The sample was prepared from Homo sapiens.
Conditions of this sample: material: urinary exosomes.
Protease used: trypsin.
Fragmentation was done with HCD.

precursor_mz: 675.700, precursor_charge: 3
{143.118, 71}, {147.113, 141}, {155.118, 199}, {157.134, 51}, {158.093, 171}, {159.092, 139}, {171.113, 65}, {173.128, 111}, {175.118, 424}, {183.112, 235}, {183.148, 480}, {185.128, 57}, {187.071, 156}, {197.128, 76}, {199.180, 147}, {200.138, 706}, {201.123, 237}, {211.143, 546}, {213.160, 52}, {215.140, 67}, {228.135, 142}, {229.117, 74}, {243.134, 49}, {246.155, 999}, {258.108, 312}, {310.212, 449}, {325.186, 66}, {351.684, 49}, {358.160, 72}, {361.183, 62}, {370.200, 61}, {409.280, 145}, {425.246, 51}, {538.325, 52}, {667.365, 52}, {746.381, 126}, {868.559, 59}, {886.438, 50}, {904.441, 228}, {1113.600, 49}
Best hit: N[Deamidated]LPLVVEELLGTSNALDAR
Estimated probability: 0.85
Also possible: something unlisted, probability 0.15
Calculated monoisotopic mass: 2024.0790 Da
Share of listed intensity explained: 44%
Bonds covered: 7 of 18
From protein: FRAS1-related extracellular matrix protein 2 (FREM2, Q5SZK8)
Residues: 185-203
Species: Homo sapiens
Precursor neutral mass: 2024.078 Da
Stretches of unproven order: N1-L2, P3-V5, V6-L10, G11-T12, S13-L16
Marked peaks: 158.093 (y1-17), 175.118 (y1), 201.123 (a2), 229.117 (b2), 246.155 (y2), 310.212 (internal PLV), 358.160 (internal VEE), 361.183 (y3), 409.280 (internal PLVV), 538.325 (b5), 667.365 (internal PLVVEE), 746.381 (y7), 886.438 (y9-18), 904.441 (y9), 1113.600 (y11-17)